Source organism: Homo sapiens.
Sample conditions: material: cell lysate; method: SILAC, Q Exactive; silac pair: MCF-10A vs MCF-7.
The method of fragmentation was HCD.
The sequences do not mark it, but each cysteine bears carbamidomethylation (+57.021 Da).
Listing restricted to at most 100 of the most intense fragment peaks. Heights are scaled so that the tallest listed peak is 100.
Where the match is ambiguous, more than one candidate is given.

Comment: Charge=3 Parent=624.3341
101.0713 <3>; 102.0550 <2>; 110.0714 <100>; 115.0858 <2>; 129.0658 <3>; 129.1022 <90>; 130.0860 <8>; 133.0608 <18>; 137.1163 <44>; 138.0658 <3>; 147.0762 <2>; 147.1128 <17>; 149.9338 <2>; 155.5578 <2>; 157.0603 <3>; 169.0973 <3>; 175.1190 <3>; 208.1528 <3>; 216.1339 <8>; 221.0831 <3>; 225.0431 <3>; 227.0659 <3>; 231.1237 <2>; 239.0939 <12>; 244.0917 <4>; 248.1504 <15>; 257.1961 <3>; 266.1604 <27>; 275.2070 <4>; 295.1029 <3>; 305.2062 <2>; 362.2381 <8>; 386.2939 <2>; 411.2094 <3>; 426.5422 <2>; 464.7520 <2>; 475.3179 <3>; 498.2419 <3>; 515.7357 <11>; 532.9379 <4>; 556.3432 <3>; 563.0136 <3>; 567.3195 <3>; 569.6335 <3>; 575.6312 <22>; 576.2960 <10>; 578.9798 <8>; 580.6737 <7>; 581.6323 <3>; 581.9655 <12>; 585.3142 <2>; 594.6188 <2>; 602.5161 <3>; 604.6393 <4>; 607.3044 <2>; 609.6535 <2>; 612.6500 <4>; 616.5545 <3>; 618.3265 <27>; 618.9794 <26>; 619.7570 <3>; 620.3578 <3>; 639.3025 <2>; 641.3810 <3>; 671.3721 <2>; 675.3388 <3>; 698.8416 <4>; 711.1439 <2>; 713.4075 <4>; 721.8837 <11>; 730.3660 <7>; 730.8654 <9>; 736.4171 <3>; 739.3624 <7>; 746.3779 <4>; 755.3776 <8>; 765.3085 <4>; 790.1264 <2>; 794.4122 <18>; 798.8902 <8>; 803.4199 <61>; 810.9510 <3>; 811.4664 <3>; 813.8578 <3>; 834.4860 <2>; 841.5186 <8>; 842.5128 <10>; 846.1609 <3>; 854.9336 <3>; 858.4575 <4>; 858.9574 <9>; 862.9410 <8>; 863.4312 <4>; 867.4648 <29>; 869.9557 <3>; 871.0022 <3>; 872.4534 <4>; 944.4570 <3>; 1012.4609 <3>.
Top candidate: HKYSGREGDKHTLSKK
Certainty: 99%
Modified residues: none; Formula: C80H131N27O25; Calculated monoisotopic mass: 1869.9809 Da; Error: -0.3 ppm; Species: Homo sapiens; Neutral mass: 1869.980 Da; Stretches of unproven order: S4-D9, K10-T12
Fragment ions:
102.0550  imm(E)
110.0714  imm(H)
129.1022  y1-H2O
130.0860  y1-NH3
147.1128  y1
216.1339  internal SK
248.1504  b2-H2O
257.1961  y2-H2O
266.1604  b2
275.2070  y2
362.2381  y3
411.2094  b3-H2O
475.3179  y4
498.2419  b4-H2O
515.7357  b9++
618.3265  p-H2O+++
639.3025  b11-H2O++
698.8416  b12++
721.8837  y13++
746.3779  b13-H2O++
755.3776  b13++
794.4122  y14-H2O++
798.8902  b14++
803.4199  y14++
841.5186  y7
858.4575  y15-H2O++
858.9574  y15-NH3++
862.9410  b15++
867.4648  y15++
1012.4609  b9-H2O